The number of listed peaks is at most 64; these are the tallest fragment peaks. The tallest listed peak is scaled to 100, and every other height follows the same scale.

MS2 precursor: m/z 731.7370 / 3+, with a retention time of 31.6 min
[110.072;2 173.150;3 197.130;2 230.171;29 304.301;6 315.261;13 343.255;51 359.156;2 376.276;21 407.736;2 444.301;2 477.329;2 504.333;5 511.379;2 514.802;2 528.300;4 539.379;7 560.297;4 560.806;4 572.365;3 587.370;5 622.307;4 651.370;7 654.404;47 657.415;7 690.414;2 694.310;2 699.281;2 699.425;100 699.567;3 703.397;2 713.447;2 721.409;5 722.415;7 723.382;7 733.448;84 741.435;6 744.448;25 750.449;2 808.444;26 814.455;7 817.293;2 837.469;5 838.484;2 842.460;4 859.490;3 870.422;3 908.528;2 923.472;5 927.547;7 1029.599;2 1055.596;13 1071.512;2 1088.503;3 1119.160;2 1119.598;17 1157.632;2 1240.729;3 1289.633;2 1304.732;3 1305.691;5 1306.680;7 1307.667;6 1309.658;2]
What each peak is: 376.276 [y1 +K[TMT6plex]]; 504.333 [y2 +Q]; 651.370 [y3 +M[Oxidation]]; 837.469 [y5 +SV]; 444.301 [b2 +[TMT6plex]-TI]; 572.365 [b3 +Q]; 814.455 [b5 +QN]; 927.547 [b6 +I]; 1157.632 [b8 +TE]; 587.370 [y3-CH4SO]; 923.472 [y14-NH3++]; 230.171 [intact tag]
Putative IDs:
1) [TMT6plex]-TIQQNITEQASVM[Oxidation]QK[TMT6plex], probability 0.90
Modified residues: a TMT 6/10/11-plex tag on the N-terminus, oxidation on M13 and a TMT 6/10/11-plex tag on K15
Molecular formula: C87[13C]8H163N23[15N]2O31S
Theoretical neutral mass: 2192.1877 Da
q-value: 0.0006
Protein: Deubiquitinating protein VCPIP1 (Vcpip1, Q8CF97)
Location: 714-728
Observed mass: 2192.189 Da

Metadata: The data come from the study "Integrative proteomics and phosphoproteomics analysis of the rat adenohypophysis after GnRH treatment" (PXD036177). The biological source of the sample is Rattus norvegicus. Recorded for this sample: material: adenohypophysis; multiplexed conditions: negative control and GnRH (gonadorelin) treated. The protease used was trypsin. The instrument in this experiment was Q Exactive HF; ions were fragmented by HCD.